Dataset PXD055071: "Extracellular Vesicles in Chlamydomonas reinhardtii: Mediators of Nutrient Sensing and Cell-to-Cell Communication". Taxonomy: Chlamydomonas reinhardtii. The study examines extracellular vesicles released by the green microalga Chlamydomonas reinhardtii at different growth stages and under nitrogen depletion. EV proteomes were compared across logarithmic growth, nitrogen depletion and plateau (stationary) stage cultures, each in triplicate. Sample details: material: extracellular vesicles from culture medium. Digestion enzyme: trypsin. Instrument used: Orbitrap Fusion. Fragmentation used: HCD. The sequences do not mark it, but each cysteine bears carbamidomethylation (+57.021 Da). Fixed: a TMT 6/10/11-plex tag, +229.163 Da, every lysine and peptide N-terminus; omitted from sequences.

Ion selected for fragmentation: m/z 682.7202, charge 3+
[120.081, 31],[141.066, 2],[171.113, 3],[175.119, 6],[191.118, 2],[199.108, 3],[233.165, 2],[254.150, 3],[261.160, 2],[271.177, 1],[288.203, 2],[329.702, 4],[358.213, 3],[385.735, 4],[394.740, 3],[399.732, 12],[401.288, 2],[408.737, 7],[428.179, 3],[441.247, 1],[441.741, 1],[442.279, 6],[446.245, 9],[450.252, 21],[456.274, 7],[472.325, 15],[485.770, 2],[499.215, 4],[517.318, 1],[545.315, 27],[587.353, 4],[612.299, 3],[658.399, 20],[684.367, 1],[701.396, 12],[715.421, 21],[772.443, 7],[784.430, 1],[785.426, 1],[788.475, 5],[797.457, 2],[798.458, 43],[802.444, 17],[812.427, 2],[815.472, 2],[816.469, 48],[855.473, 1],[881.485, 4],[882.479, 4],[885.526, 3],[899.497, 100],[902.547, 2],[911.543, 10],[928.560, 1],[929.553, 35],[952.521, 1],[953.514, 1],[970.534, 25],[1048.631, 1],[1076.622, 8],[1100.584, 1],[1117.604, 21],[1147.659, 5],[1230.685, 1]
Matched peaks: {"y1+": 175.119, "y2+": 288.203, "y3+": 401.288, "y4+": 472.325, "y5+": 587.353, "y6+": 701.396, "y7+": 802.444, "y8+": 899.497, "y8++": 450.252, "y9+": 970.534, "y9++": 485.770, "y10+": 1117.604, "y11+": 1230.685, "b2+": 446.245, "b3+": 545.315, "b4+": 658.399, "b5+": 715.421, "b6+": 816.469, "b7+": 929.553, "b8+": 1076.622, "b9+": 1147.659, "y2-NH3+": 271.177, "y6-NH3+": 684.367, "y7-H2O+": 784.430, "y8-H2O+": 881.485, "y8-H2O++": 441.247, "y8-NH3++": 441.741, "y9-H2O+": 952.521, "y9-NH3+": 953.514, "y10-NH3+": 1100.584, "b6-H2O+": 798.458, "b7-H2O+": 911.543, "a3+": 517.318, "a6+": 788.475, "a8+": 1048.631, "internal-IG": 171.113, "internal-PT": 199.108, "internal-LF-CO": 233.165, "internal-LF": 261.160, "internal-PTND": 428.179, "internal-PTNDA": 499.215, "internal-PTNDAI": 612.299, "imm. F": 120.081}
Best hit: TDVIGTLFAPTNDAIIR
Reliability: 99%
Alternative assignments: none
Monoisotopic mass: 2045.1360 Da; Matched intensity: 87%; Backbone bonds with an ion: 15 of 16; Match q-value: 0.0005; Source protein: FAS1 domain-containing protein (CHLRE_06g278170v5, A0A2K3DP33); Residues: 239-255; Measured neutral mass: 2045.139 Da; Order not fixed by the main ion series: T1-D2